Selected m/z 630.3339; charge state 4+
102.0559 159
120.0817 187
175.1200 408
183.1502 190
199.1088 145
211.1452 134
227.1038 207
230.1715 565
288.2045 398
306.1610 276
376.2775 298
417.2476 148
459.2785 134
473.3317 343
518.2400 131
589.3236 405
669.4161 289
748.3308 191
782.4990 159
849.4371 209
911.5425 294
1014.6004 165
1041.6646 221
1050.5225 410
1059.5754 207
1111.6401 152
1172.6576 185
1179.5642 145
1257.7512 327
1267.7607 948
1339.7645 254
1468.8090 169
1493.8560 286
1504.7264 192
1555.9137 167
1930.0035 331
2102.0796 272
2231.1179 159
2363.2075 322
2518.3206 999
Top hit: [TMT6plex]-IMDVLGRPIDEAGPIASDELR + a sodium ion in place of a proton (+21.982 Da) (site open) (prob. 0.40)
Measured neutral mass: 2517.306 Da
Fragment matches: 102.06 imm E | 175.12 y1 | 230.17 cleaved tag | 288.20 y2 | 417.25 y3 | 589.32 b3 | 1014.60 b7 | 1050.52 y10 | 1179.56 y11 | 1339.76 b10 | 1468.81 b11 | 1504.73 y14 | 1930.00 y18 | 2102.08 b18 | 2231.12 b19 | 2518.32 p

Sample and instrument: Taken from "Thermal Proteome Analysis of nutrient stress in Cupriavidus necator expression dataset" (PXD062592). The analysed material came from Cupriavidus necator H16. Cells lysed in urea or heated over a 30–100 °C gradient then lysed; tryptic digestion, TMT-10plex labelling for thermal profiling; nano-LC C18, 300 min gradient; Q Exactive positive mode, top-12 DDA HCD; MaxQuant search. Sample details: strain: H16; material: cells. enzyme=trypsin. The instrument was Q Exactive. Note that fragments of known charge are reported as if singly charged.